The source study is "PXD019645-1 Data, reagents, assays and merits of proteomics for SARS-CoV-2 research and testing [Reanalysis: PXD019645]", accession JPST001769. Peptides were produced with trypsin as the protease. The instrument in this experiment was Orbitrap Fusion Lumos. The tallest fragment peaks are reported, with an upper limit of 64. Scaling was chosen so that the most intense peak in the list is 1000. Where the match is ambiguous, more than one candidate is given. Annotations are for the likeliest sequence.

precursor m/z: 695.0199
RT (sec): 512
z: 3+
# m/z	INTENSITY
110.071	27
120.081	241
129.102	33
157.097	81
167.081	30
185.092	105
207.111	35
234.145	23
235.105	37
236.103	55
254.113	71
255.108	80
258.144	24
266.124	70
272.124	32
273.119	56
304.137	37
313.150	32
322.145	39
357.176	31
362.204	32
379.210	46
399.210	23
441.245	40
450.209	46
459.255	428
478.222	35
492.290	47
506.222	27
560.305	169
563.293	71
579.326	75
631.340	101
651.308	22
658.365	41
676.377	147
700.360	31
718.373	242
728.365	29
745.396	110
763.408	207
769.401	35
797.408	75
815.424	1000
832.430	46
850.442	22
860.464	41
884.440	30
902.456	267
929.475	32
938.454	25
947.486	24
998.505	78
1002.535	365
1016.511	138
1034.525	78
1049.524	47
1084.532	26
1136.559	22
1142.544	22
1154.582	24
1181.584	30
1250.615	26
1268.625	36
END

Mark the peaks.
110.071 = Imm-H | 120.081 = Imm-F | 129.102 = y1-H2O | 157.097 = a2 | 167.081 = b2-H2O | 185.092 = b2 | 207.111 = internal-SF-CO | 235.105 = internal-SF | 254.113 = internal-SPS-H2O | 258.144 = y2-NH3 | 266.124 = internal-HQ | 272.124 = internal-SPS | 304.137 = b3-H2O | 313.150 = internal-PSQ | 357.176 = internal-PSAT | 362.204 = y3 | 379.210 = internal-HQL | 399.210 = y8-H2O++ | 441.245 = y4-H2O | 450.209 = b4 | 459.255 = y4 | 492.290 = internal-HQLL | 506.222 = internal-PSSFS | 560.305 = y5 | 563.293 = b5 | 631.340 = y6 | 658.365 = b6-H2O | 676.377 = b6 | 700.360 = y7-H2O | 718.373 = y7 | 745.396 = b7-H2O | 763.408 = b7 | 797.408 = y8-H2O | 815.424 = y8 | 860.464 = b8 | 884.440 = y9-H2O | 902.456 = y9 | 929.475 = b9-H2O | 947.486 = b9 | 998.505 = y19++ | 1016.511 = b10-H2O | 1034.525 = b10 | 1049.524 = y10 | 1136.559 = y11 | 1181.584 = b11 | 1250.615 = b12-H2O | 1268.625 = b12

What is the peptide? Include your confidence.
  SPHQLLSPSSFSPSATPSQK (confident, 99%)

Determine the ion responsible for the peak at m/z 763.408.
m/z 763.408 is identified as b7, representing the first 7 residues (SPHQLLS), charge 1+.

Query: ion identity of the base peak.
m/z 815.424, ion y8, the last 8 residues (PSATPSQK), charge 1+.

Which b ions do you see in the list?
b2, b4, b5, b6, b7, b8, b9, b10, b11 and b12.